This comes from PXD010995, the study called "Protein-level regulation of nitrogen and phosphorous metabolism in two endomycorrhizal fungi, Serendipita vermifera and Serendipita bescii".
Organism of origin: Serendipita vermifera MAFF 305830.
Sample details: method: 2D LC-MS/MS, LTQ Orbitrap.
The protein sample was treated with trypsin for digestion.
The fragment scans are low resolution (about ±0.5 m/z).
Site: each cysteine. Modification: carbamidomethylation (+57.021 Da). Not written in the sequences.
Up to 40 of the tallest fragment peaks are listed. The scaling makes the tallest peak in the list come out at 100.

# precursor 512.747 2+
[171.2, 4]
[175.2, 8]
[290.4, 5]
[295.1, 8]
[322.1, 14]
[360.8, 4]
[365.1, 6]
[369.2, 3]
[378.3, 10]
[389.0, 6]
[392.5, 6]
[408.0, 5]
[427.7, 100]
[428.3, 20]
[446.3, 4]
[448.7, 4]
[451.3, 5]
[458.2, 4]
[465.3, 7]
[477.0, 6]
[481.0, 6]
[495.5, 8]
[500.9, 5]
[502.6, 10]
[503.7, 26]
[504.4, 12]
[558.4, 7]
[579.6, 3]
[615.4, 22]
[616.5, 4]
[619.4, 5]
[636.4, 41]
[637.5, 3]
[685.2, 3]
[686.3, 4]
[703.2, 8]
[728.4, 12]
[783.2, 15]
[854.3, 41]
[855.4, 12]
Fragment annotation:
427.7: y7^2
854.3: y7
636.4: y5
503.7: p-18^2
783.2: y6
322.1: y2
855.4: y7 13C
703.2: b7
175.2: y1
389.0: b4
451.3: y3
171.2: b2
686.3: b7-17
446.3: b5
637.5: y5 13C
685.2: b7-18
Best hit: AVAM(+15.99)GQEFR - 0.99
PTMs: oxidation on M4 | Bonds covered: 7 of 8 | From protein: beta-glucosidase (M408DRAFT_18815, A0A0C3BQT7) | Location: 126-134 | Organism: Serendipita vermifera | Stretches of unproven order: A1-V2